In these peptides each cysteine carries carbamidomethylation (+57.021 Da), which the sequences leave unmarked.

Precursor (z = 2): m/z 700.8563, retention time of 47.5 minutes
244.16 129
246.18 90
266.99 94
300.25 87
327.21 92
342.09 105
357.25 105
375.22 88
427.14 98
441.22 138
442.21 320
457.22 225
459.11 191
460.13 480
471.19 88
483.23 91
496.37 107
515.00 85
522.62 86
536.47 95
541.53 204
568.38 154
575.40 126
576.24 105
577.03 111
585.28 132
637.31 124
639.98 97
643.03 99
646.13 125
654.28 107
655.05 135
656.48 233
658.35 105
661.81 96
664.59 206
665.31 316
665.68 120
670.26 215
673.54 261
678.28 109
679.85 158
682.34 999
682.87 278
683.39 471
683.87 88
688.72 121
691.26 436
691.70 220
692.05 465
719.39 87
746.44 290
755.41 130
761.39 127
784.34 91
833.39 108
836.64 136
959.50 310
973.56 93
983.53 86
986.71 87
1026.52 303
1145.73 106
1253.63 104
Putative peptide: VRADALEAAEAER
How sure: firm, 99%
Mods: none
Formula: C57H97N19O22
Mass error: -5.4 ppm
Matched intensity: 20%
Backbone bonds with an ion: 6 of 12
Precursor neutral mass: 1399.698 Da
Residues whose order the peaks leave open: V1-R2, A5-E7, A9-E10, A11-R13
Peaks accounted for:
244.16 129 n/a
246.18 90 n/a
266.99 94 n/a
300.25 87 n/a
327.21 92 b3
342.09 105 n/a
357.25 105 y3-H2O
375.22 88 y3
427.14 98 n/a
441.22 138 n/a
442.21 320 b4
457.22 225 n/a
459.11 191 n/a
460.13 480 n/a
471.19 88 n/a
483.23 91 n/a
496.37 107 b5-NH3
515.00 85 n/a
522.62 86 n/a
536.47 95 n/a
541.53 204 n/a
568.38 154 n/a
575.40 126 y5
576.24 105 n/a
577.03 111 n/a
585.28 132 n/a
637.31 124 n/a
639.98 97 n/a
643.03 99 n/a
646.13 125 y6
654.28 107 n/a
655.05 135 n/a
656.48 233 n/a
658.35 105 n/a
661.81 96 n/a
664.59 206 n/a
665.31 316 n/a
665.68 120 n/a
670.26 215 n/a
673.54 261 n/a
678.28 109 n/a
679.85 158 n/a
682.34 999 n/a
682.87 278 n/a
683.39 471 n/a
683.87 88 n/a
688.72 121 n/a
691.26 436 n/a
691.70 220 n/a
692.05 465 p-H2O++
719.39 87 n/a
746.44 290 n/a
755.41 130 b7
761.39 127 n/a
784.34 91 n/a
833.39 108 n/a
836.64 136 n/a
959.50 310 y9
973.56 93 n/a
983.53 86 n/a
986.71 87 n/a
1026.52 303 b10
1145.73 106 y11
1253.63 104 n/a

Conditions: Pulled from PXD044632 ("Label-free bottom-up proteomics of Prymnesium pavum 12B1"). The sample comes from Prymnesium parvum. Lyophilized cells lysed in urea/SDS buffer, sonicated, reduced (DTT), alkylated (IAA), trypsin digested; nanoLC C18 (150 mm) 183-min gradient, Orbitrap Fusion positive mode, data-dependent HCD with ion-trap MS2. Sample conditions: strain: 12B1; material: lyophilized cell pellet; extract: tryptic peptides (urea/SDS lysate). Cleaved with trypsin. Instrument: Orbitrap Fusion, CID. Fragment m/z values are accurate only to about 0.5.